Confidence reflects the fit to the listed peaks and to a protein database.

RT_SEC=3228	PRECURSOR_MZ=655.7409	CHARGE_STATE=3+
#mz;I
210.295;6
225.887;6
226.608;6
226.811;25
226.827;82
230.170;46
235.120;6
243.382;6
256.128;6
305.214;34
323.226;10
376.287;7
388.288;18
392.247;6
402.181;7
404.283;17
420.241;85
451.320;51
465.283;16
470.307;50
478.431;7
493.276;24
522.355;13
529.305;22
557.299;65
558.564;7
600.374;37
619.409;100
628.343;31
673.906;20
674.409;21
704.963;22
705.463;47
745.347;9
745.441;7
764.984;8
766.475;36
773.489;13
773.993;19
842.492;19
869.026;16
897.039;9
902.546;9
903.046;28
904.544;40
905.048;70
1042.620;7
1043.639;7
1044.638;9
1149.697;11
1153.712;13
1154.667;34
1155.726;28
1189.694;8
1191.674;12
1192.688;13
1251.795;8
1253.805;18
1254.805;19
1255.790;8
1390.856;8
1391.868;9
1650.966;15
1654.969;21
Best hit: (tmtpro)-DHPIK(tmtpro)FPAK(tmtpro) (prob. 60%) / (tmtpro)-DHPLK(tmtpro)FPAK(tmtpro) (prob. 35%)
I/L variants: identical fragment masses.
Observed mass: 1964.201 Da
Annotation, assuming the first:
- y3, 619.409
- b1, 420.241
- b2, 557.299
- y1, 451.320
- y7+++, 470.307
- b5++, 600.374
- y4, 766.475
- cleaved tag, 305.214
- y7++, 704.963
- a2, 529.305
- b6++ isotope, 674.409
- b6++, 673.906
- y8++ isotope, 773.993
- y8++, 773.489
- y2, 522.355
- y8-NH3++, 764.984
- a1, 392.247

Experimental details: Protease: trypsin. What were the spectra measured on? Orbitrap Fusion Lumos.